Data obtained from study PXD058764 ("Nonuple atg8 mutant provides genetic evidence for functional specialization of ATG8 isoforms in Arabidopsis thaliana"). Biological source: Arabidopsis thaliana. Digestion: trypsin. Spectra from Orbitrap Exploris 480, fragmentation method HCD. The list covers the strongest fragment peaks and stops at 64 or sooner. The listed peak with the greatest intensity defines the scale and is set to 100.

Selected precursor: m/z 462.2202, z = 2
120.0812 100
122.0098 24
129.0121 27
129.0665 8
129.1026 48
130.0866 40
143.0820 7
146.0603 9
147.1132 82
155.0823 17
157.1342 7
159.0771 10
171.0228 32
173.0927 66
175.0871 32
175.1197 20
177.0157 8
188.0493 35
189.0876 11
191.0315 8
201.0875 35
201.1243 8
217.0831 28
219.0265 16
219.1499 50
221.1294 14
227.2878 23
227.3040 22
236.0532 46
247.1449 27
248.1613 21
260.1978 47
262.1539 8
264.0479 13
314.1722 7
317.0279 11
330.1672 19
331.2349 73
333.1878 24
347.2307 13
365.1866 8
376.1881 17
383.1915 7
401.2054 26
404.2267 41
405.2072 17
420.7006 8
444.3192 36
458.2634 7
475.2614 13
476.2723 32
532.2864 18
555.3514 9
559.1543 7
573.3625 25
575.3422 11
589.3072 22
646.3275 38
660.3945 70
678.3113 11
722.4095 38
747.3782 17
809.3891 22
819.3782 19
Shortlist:
1. NC[Methylthio]SEIALK [0.99]
Chemical formula: C37H66N10O13S2
Precursor error: +0.7 ppm
Intensity explained: 35%
Measured neutral mass: 922.426 Da
Residues the ladder does not order: none
Fragment matches: 147.1132 [y1], 260.1978 [y2], 331.2349 [y3], 444.3192 [y4], 573.3625 [y5], 660.3945 [y6], 809.3891 [y7], 264.0479 [b2], 129.1026 [y1-H2O], 130.0866 [y1-NH3], 555.3514 [y5-H2O], 236.0532 [a2], 314.1722 [internal EIA], 330.1672 [internal SEI], 401.2054 [internal SEIA]